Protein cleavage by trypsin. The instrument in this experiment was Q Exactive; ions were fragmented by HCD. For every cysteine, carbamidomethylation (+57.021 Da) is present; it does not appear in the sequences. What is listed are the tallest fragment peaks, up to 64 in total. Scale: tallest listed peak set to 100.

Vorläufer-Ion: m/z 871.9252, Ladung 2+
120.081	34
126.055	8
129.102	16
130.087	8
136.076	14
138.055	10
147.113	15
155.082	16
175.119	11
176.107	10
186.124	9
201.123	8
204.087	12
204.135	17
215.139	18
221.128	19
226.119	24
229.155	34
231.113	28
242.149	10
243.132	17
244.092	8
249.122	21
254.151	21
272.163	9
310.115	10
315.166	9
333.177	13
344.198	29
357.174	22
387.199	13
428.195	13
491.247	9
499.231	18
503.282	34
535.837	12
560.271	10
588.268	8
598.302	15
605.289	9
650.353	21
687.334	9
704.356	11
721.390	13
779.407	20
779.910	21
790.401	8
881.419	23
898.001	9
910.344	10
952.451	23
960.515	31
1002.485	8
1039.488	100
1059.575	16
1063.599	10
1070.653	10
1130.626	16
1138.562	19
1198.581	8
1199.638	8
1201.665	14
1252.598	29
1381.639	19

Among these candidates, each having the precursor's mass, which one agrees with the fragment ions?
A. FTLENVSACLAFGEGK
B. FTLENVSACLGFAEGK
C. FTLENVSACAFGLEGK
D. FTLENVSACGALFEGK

Candidate C. For the b and y ions, the match counts are 14 for A, 14 for B, 16 for C and 14 for D.

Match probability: 99%
Annotation:
120.08: Imm-F
129.10: y1-H2O
130.09: y1-NH3
147.11: y1
186.12: y2-H2O
204.14: y2
215.14: internal TL
221.13: a2
231.11: b2-H2O
243.13: internal LE
244.09: internal EN
249.12: b2
315.17: y3-H2O
333.18: y3
344.20: b3-H2O
357.17: internal LEN
491.25: b4
503.28: y5
588.27: b5-NH3
605.29: b5
650.35: y6
687.33: b6-NH3
704.36: b6
721.39: y7
881.42: y8
952.45: y9
1039.49: y10
1138.56: y11
1252.60: y12
1381.64: y13